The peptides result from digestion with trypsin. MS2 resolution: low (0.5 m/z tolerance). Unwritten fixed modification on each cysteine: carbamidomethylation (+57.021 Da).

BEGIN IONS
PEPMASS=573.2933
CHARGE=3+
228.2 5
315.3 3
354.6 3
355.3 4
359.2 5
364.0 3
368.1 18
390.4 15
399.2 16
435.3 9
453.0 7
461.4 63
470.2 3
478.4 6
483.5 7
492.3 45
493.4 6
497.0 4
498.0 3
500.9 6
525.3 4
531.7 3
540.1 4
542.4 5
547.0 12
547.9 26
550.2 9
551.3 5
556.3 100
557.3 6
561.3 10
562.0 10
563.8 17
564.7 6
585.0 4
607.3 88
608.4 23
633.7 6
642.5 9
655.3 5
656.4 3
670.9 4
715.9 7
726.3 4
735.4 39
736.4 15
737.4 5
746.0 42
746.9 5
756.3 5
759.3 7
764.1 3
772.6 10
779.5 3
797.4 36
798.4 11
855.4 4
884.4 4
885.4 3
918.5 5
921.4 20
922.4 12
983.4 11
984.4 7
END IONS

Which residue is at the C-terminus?
That is arginine (R).

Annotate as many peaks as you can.
* 435.3 = y3
* 550.2 = y4
* 607.3 = y5
* 735.4 = y6
* 368.1 = y6^2+
* 921.4 = y7
* 461.4 = y7^2+
* 746.0 = y13^2+
* 228.2 = b2
* 525.3 = b5
* 726.3 = b7
* 797.4 = b8
* 399.2 = b8^2+
* 983.4 = b9
* 492.3 = b9^2+
* 556.3 = b10^2+
* 642.5 = b12^2+
* 715.9 = b13^2+
* 772.6 = b14^2+
* 390.4 = b8-H2O^2+
* 608.4 = y5 isotope
* 736.4 = y6 isotope
* 798.4 = b8 isotope
* 922.4 = y7 isotope
* 984.4 = b9 isotope

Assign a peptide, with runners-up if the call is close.
KVPEANSAWQGDFIR
Probability: 0.99

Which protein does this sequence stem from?
Acetyltransferase component of pyruvate dehydrogenase complex (A0A8W8MV80), residues 384 to 398; it is shared, with other genes numbering 3.

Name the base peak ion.
The peak at m/z 556.3 is assigned to b10^2+, which represents the first 10 residues (KVPEANSAWQ), charge 2+.

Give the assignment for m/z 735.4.
The peak at m/z 735.4 is y6: the last 6 residues (QGDFIR), charge 1+.

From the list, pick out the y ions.
y3, y4, y5, y6, y7 and y13.